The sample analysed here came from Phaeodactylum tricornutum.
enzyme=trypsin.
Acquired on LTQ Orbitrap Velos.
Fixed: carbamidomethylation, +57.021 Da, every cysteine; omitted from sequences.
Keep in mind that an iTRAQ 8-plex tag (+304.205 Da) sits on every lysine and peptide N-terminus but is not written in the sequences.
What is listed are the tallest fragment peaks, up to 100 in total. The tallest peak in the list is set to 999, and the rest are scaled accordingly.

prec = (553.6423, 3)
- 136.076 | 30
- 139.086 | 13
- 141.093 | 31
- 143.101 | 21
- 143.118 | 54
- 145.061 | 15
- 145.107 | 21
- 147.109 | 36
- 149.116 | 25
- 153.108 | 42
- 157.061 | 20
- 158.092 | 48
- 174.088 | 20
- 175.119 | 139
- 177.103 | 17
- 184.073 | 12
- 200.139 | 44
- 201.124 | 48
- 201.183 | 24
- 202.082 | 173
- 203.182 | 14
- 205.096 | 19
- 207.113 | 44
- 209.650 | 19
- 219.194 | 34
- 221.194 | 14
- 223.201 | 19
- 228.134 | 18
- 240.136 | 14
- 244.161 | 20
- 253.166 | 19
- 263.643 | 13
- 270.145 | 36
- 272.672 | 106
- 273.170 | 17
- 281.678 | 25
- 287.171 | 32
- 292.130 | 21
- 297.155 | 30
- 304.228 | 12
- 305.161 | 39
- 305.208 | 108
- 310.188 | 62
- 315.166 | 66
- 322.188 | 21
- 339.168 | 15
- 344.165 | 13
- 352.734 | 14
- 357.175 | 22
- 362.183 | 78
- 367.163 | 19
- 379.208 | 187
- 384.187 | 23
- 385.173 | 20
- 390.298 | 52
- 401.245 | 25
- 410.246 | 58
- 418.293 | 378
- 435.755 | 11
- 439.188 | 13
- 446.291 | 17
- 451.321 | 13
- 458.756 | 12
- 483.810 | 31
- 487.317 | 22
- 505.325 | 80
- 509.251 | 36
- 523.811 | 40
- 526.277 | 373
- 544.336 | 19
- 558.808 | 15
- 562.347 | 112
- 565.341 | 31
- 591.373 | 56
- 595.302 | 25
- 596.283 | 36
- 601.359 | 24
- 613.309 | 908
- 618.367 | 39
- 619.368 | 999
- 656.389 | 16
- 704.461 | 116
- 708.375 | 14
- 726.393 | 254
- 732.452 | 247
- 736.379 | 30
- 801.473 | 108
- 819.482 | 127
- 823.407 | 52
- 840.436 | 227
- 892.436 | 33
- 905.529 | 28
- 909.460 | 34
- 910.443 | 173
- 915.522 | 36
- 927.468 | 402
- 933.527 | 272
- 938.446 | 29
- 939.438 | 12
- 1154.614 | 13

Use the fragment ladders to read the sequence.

The precursor is at m/z 553.6423, its charge is 3+, and its neutral mass is 1657.905 Da.

y ladder as read from the C-terminus, with water plus a proton (19.018) as the base:
y1 175.119: +156.101 = R
y2 322.188: +147.069 = F
y3 379.208: +57.020 = G
y4 526.277: +147.069 = F
y5 613.309: +87.032 = S
y6 726.393: +113.084 = L/I
y7 840.436: +114.043 = N
y8 927.468: +87.032 = S
y(n) 1154.614: +227.146 = possibly A + R, or L/I + N, or Q + V (order not shown)
Spacing between the final y ion and MH+: 504.30 = possibly A + E, after taking off the terminal +304.21 (order not shown)

Reading from the N-terminal end, the b series starts at a proton (1.007):
b1 418.293: +417.286 = L/I with the terminal +304.21
b2 505.325: +87.032 = S
b3 562.347: +57.022 = G
b4 619.368: +57.021 = G
b5 732.452: +113.084 = L/I
b6 819.482: +87.030 = S
b7 933.527: +114.045 = N

Calculated mass 1657.909 Da; matched peptide ISGGISNLSFGFR. The masses do not tell L from I, so that choice is not read from the ladders.

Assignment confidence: confident, 99%
Fragment matches: 619.37 = b4, 613.31 = y5, 927.47 = y8, 418.29 = b1, 526.28 = y4, 933.53 = b7, 726.39 = y6, 732.45 = b5, 840.44 = y7, 379.21 = y3, 910.44 = y8-17, 202.08 = internal-SN, 175.12 = y1, 819.48 = b6, 704.46 = a5, 562.35 = b3, 801.47 = b6-18, 505.33 = b2, 362.18 = y3-17, 315.17 = internal-ISN, 591.37 = a4, 390.30 = a1, 823.41 = y7-17, 158.09 = y1-17, 201.12 = internal-IS, 200.14 = internal-NL-28, 305.16 = y2-17, 915.52 = b7-18, 509.25 = y4-17, 596.28 = y5-17, 909.46 = y8-18, 297.16 = internal-ISN-18, 905.53 = a7, 595.30 = y5-18, 601.36 = b4-18, 487.32 = b2-18, 322.19 = y2, 292.13 = internal-SFG, 174.09 = internal-SN-28, 544.34 = b3-18, 205.10 = internal-FG, 228.13 = internal-NL, 177.10 = internal-FG-28, 145.06 = internal-SG, 708.38 = y6-18, 263.64 = y4(2+), 1154.61 = y11, 184.07 = internal-SN-18